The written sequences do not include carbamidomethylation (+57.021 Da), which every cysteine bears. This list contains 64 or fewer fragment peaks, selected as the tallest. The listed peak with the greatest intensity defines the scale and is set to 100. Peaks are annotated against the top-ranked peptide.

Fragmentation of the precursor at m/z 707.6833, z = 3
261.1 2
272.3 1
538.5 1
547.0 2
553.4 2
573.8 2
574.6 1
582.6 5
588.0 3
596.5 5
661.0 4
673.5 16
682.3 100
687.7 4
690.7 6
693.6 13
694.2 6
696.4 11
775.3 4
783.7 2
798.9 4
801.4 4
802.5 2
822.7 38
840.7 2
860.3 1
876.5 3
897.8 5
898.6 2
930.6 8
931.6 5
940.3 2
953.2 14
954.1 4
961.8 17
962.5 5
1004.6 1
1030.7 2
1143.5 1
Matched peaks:
- 801.4: y7
- 930.6: y8
- 961.8: y16²⁺
- 547.0: b9²⁺
- 596.5: b10²⁺
- 682.3: y6-H2O
- 802.5: y7 isotope
- 931.6: y8 isotope
Candidate: AQQNNVEHK(+43.01)VETFSGVYK
Confidence: 30%
Runners-up: another sequence or form 70%

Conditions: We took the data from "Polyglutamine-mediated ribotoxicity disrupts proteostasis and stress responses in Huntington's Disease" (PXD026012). The study's record names Homo sapiens and Mus musculus. Proteins were proteolysed with trypsin. Fragments were measured at unit resolution, so match them within 0.5 m/z.